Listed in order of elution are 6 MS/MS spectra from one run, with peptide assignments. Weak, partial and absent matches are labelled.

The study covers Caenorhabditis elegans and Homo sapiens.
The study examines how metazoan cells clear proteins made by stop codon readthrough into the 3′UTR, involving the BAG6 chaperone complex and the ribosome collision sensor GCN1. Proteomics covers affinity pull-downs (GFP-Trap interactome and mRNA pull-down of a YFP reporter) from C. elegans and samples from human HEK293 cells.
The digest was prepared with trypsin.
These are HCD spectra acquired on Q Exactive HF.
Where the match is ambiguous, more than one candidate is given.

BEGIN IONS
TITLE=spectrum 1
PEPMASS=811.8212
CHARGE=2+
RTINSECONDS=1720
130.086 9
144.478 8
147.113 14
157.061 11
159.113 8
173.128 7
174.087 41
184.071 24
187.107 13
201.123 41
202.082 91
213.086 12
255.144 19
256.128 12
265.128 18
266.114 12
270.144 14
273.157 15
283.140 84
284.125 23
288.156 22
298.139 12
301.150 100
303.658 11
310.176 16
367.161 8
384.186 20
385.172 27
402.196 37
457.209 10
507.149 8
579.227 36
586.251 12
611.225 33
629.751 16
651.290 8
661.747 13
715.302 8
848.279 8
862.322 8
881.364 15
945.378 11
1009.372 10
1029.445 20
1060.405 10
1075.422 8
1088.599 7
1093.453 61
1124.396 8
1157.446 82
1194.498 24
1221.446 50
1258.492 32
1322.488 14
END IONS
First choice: NSVTPDMM(+31.99)EEM(+15.99)YK (prob. 0.45); else NSVTPDM(+31.99)MEEM(+15.99)YK (prob. 0.40)
Marked peaks, taking the likeliest candidate: 130.086 -> y1-NH3; 147.113 -> y1; 159.113 -> internal-SV-CO; 173.128 -> internal-VT-CO; 174.087 -> a2; 184.071 -> b2-H2O; 187.107 -> internal-SV; 201.123 -> internal-VT; 202.082 -> b2; 213.086 -> internal-PD; 270.144 -> internal-SVT-H2O; 273.157 -> a3; 283.140 -> b3-H2O; 284.125 -> b3-NH3; 288.156 -> internal-SVT; 301.150 -> b3; 310.176 -> y2; 384.186 -> b4-H2O; 385.172 -> b4-NH3; 402.196 -> b4; 457.209 -> y3; 579.227 -> y9-CH4SO^2; 586.251 -> y4; 611.225 -> y9^2; 629.751 -> y10-CH4SO^2; 661.747 -> y10^2; 715.302 -> y5; 1009.372 -> y7; 1124.396 -> y8; 1157.446 -> y9-CH4SO; 1221.446 -> y9; 1258.492 -> y10-CH4SO; 1322.488 -> y10

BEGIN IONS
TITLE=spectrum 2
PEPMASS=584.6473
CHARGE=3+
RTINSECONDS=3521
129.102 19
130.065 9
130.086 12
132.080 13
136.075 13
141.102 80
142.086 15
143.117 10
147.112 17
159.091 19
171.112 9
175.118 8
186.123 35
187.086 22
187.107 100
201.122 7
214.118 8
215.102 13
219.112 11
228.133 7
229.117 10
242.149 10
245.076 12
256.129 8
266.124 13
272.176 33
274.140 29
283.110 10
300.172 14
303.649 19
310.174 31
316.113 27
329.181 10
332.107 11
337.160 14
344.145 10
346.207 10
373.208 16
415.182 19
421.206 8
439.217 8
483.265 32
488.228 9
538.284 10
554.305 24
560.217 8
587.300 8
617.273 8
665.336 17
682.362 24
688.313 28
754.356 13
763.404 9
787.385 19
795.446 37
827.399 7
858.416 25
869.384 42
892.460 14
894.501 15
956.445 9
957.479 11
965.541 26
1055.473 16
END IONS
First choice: SK(+58.01)VDEAVAVLQAHQAK (prob. 0.75)
Marked peaks: 129.102 -> y1-H2O; 130.086 -> y1-NH3; 143.117 -> internal-AV-CO; 147.112 -> y1; 171.112 -> internal-AV; 187.107 -> b3^2; 201.122 -> y2-NH3; 215.102 -> internal-VD; 242.149 -> internal-LQ; 245.076 -> internal-DE; 256.129 -> b2-H2O; 266.124 -> internal-HQ; 274.140 -> b2; 316.113 -> internal-DEA; 329.181 -> y3-NH3; 337.160 -> internal-QAH; 344.145 -> internal-VDE; 346.207 -> y3; 373.208 -> b3; 415.182 -> internal-VDEA; 421.206 -> b8-NH3^2; 483.265 -> y4; 488.228 -> b4; 554.305 -> y5; 617.273 -> b5; 665.336 -> y6-NH3; 682.362 -> y6; 688.313 -> b6; 787.385 -> b7; 795.446 -> y7; 858.416 -> b8; 894.501 -> y8; 957.479 -> b9; 965.541 -> y9

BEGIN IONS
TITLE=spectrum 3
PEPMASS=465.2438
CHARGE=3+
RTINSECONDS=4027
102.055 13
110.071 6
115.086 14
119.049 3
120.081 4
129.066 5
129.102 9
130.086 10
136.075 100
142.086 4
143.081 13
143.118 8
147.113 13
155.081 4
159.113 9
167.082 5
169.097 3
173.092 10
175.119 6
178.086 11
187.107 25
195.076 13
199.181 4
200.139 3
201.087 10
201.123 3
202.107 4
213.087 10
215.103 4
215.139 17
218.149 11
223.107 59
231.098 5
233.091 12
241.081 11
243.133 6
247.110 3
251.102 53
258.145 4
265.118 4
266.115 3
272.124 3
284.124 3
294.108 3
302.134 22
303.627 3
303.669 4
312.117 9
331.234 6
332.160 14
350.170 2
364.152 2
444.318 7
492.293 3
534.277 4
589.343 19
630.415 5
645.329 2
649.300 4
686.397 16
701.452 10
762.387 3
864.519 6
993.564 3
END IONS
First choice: EEAAEYAK(+58.01)LLAK (prob. 0.75)
Marked peaks: 102.055 -> a1; 129.102 -> y1-H2O; 130.086 -> y1-NH3; 136.075 -> Y immonium; 147.113 -> y1; 200.139 -> y2-H2O; 201.123 -> y2-NH3; 218.149 -> y2; 231.098 -> a2; 241.081 -> b2-H2O; 272.124 -> internal-EAA; 302.134 -> a3; 312.117 -> b3-H2O; 331.234 -> y3; 364.152 -> internal-AEY; 444.318 -> y4; 630.415 -> y5; 701.452 -> y6; 864.519 -> y7; 993.564 -> y8

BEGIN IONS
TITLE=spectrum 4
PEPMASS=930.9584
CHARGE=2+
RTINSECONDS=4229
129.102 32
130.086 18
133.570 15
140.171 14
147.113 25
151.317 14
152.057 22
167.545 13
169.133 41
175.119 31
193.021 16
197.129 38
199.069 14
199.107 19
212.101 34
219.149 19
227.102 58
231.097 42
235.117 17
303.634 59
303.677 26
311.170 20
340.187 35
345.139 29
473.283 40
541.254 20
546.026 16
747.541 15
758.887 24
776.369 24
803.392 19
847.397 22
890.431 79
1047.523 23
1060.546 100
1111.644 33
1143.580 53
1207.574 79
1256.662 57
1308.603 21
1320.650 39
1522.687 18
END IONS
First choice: TENPVIM(+15.99)GLSSQN(+0.98)GQLR (prob. 0.95)
Marked peaks: 175.119 -> y1; 231.097 -> b2; 311.170 -> internal-NPV; 345.139 -> b3; 473.283 -> y4; 541.254 -> b5; 758.887 -> y14^2; 803.392 -> y7; 890.431 -> y8; 1060.546 -> y10; 1207.574 -> y11; 1256.662 -> y12-CH4SO; 1320.650 -> y12

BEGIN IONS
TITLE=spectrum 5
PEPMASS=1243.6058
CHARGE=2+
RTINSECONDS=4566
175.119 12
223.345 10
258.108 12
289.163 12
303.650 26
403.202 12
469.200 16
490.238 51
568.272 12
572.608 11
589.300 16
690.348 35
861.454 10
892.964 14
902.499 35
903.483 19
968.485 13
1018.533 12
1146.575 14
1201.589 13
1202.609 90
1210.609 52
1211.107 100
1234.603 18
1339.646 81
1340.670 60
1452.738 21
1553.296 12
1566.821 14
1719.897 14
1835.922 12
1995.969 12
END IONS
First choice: GTAEGAVDAM(+15.99)LLHGQDVITVSNGGR selected as M+2 (prob. 0.90)
Marked peaks: 175.119 -> y1; 258.108 -> internal-AEG; 289.163 -> y3; 403.202 -> y4; 469.200 -> b6-H2O; 490.238 -> y5; 568.272 -> b7-H2O; 589.300 -> y6; 690.348 -> y7; 902.499 -> y9; 1202.609 -> y12; 1210.609 -> p-CH4SO^2; 1211.107 -> p-CH4SO^2 iso1; 1339.646 -> b14; 1452.738 -> y14; 1719.897 -> y17-CH4SO

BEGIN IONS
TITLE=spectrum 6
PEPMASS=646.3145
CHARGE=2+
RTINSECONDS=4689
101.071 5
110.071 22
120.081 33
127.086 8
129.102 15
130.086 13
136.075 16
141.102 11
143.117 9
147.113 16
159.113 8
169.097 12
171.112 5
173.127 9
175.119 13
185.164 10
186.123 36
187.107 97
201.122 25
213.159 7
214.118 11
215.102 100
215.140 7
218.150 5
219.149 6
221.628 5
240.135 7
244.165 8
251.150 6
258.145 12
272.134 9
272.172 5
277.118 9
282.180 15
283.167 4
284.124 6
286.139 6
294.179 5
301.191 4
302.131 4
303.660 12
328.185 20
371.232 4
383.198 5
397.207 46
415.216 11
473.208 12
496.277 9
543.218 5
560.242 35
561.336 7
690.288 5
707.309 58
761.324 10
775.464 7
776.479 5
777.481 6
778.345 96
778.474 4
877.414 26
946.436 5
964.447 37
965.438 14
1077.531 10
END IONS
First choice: DVLSVAFSSD(-18.01)NR (prob. 0.70); else DVLSVAFSS(-18.01)DNR (prob. 0.15)
Marked peaks, taking the likeliest candidate: 120.081 -> F immonium; 143.117 -> internal-VA-CO; 171.112 -> internal-VA; 173.127 -> internal-LS-CO; 175.119 -> y1; 185.164 -> internal-VL-CO; 187.107 -> a2; 201.122 -> internal-LS; 213.159 -> internal-VL; 215.102 -> b2; 240.135 -> internal-SVA-H2O; 258.145 -> internal-SVA; 272.134 -> y2-NH3; 328.185 -> b3; 397.207 -> b4-H2O; 415.216 -> b4; 473.208 -> y4; 496.277 -> b5-H2O; 543.218 -> y5-NH3; 560.242 -> y5; 690.288 -> y6-NH3; 707.309 -> y6; 761.324 -> y7-NH3; 778.345 -> y7; 877.414 -> y8; 946.436 -> y9-H2O; 964.447 -> y9; 1077.531 -> y10